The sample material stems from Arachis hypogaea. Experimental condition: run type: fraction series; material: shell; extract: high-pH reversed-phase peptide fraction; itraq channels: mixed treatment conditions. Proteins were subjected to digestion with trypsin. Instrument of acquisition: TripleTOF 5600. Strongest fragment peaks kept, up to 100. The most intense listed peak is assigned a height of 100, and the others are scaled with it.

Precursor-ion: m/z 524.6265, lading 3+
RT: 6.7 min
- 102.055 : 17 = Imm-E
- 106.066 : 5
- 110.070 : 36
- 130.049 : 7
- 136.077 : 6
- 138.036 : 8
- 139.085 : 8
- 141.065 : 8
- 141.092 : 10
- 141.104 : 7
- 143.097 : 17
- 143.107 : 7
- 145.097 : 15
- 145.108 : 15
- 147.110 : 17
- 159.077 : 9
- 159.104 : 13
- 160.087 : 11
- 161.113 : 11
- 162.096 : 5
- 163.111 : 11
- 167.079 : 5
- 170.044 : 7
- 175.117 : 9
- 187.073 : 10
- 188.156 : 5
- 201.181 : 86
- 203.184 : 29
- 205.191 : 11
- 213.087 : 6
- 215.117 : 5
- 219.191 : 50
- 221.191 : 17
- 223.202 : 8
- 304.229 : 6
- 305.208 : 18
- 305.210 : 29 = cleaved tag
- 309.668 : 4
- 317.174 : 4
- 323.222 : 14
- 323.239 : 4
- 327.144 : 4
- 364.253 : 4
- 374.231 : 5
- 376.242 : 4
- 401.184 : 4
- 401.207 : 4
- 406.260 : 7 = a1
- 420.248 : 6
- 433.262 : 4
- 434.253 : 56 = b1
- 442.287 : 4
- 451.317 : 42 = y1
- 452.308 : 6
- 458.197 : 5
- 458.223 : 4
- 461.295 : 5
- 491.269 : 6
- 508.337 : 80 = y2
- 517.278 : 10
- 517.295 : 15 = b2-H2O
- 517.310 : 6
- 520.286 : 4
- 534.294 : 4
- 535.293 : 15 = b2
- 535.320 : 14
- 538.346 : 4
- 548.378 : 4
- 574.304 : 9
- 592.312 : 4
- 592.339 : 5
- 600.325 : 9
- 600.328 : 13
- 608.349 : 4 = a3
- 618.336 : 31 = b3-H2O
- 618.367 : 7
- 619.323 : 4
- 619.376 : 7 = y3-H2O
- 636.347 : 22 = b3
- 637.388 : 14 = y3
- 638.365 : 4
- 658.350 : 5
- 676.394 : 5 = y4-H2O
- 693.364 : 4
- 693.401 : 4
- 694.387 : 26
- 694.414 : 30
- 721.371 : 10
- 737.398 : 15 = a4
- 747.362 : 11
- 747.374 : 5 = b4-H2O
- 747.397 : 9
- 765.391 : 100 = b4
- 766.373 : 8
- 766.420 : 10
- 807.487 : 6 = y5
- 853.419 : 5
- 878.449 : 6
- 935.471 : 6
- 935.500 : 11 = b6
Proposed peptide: [iTRAQ8plex]-ETTEIGEGK[iTRAQ8plex], 99%
PTMs: an iTRAQ 8-plex tag on the N-terminus and an iTRAQ 8-plex tag on K9
Chemical formula: C53[13C]14H114N16[15N]2O24
Monoisotopic mass: 1570.8664 Da
Precursor mass error: -5.5 ppm
Explained intensity: 37%
Backbone bonds with an ion: 7 of 8
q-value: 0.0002
Precursor neutral mass: 1570.858 Da